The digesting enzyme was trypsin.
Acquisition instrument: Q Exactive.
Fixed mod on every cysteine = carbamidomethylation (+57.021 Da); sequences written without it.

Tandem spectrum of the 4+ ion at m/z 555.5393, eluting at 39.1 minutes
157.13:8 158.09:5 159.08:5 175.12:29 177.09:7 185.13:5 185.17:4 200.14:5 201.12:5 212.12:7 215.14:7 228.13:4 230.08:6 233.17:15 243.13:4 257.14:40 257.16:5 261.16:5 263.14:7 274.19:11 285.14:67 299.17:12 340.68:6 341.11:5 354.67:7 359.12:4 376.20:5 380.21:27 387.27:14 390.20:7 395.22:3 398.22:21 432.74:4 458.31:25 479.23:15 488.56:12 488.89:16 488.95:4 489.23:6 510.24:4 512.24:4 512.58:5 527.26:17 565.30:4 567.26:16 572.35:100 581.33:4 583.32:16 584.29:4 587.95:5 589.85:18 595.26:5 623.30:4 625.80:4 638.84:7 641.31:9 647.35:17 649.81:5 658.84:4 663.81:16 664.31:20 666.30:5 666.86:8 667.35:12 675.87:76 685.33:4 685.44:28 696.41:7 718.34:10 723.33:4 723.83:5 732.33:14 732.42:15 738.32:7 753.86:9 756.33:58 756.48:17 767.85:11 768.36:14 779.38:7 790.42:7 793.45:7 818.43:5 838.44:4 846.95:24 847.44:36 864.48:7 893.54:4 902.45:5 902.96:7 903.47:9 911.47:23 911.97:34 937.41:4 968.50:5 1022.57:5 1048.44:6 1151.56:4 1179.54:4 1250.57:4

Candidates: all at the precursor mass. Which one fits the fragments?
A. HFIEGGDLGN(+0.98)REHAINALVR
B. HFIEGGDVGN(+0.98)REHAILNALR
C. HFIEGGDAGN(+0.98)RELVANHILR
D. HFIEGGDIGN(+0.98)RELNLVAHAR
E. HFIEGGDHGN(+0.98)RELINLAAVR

A

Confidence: high, 99%
Peak annotations: 157.13 (int. AI-CO) | 158.09 (y1-NH3) | 175.12 (y1) | 185.13 (int. AI) | 200.14 (int. IN-CO) | 215.14 (int. IE-CO) | 228.13 (int. IN) | 230.08 (int. GGD) | 233.17 (int. FI-CO) | 243.13 (int. IE) | 257.14 (a2) | 257.16 (y2-NH3) | 261.16 (int. FI) | 274.19 (y2) | 285.14 (b2) | 299.17 (int. AIN) | 359.12 (int. EGGD) | 380.21 (b3-H2O) | 387.27 (y3) | 398.22 (b3) | 458.31 (y4) | 488.56 (b13^3+) | 512.24 (b14^3+) | 512.58 (b14^3+ isotope) | 527.26 (b4) | 572.35 (y5) | 581.33 (y10-NH3^2+) | 584.29 (b5) | 587.95 (b16^3+) | 589.85 (y10^2+) | 623.30 (b6-H2O) | 638.84 (y11-NH3^2+) | 641.31 (b6) | 647.35 (y11^2+) | 663.81 (b12^2+) | 664.31 (b12^2+ isotope) | 666.86 (y12-H2O^2+) | 667.35 (y12-NH3^2+) | 675.87 (y12^2+) | 685.44 (y6) | 723.33 (b13-H2O^2+) | 723.83 (b13-NH3^2+) | 732.33 (b13^2+) | 732.42 (y13^2+) | 738.32 (b7-H2O) | 756.33 (b7) | 756.48 (y7) | 767.85 (b14^2+) | 768.36 (b14^2+ isotope) | 818.43 (y15^2+) | 838.44 (y16-NH3^2+) | 846.95 (y16^2+) | 847.44 (y16^2+ isotope) | 893.54 (y8) | 902.45 (y17-H2O^2+) | 902.96 (y17-NH3^2+) | 903.47 (y17-NH3^2+ isotope) | 911.47 (y17^2+) | 911.97 (y17^2+ isotope) | 1022.57 (y9) | 1179.54 (b11-H2O)